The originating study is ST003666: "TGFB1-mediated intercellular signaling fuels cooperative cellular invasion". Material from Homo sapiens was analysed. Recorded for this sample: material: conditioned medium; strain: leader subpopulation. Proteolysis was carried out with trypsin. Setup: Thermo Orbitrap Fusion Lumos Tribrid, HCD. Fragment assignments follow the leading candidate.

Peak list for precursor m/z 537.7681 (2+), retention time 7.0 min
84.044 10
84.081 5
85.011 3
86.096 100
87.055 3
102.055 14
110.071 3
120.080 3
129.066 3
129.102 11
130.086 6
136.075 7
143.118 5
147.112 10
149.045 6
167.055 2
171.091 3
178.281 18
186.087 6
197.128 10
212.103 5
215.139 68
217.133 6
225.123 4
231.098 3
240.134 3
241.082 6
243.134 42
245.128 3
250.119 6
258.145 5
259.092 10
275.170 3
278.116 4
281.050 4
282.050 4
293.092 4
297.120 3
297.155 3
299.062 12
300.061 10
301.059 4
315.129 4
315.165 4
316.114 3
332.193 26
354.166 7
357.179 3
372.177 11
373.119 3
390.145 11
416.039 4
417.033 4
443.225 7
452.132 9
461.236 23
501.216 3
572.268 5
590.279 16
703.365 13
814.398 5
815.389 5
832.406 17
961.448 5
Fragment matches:
147.112 → y1
275.170 → y2
332.193 → y3
461.236 → y4
590.279 → y5
703.365 → y6
832.406 → y7
961.448 → y8
243.134 → b2
372.177 → b3
129.102 → y1-18
130.086 → y1-17
258.145 → y2-17
315.165 → y3-17
443.225 → y4-18
572.268 → y5-18
814.398 → y7-18
225.123 → b2-18
354.166 → b3-18
215.139 → a2
186.087 → internal-GQ
231.098 → internal-EE-28
241.082 → internal-EE-18
259.092 → internal-EE
297.120 → internal-EGQ-18
315.129 → internal-EGQ
316.114 → internal-EEG
501.216 → internal-EELE
84.044 → immonium E-18
84.081 → immonium K-17
86.096 → immonium L/I
102.055 → immonium E
Rank 1: LEELEEGQK (99%)
Mods: none
Intensity explained: 73%
Cleavages seen: 8 of 8
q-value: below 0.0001
Neutral mass: 1073.522 Da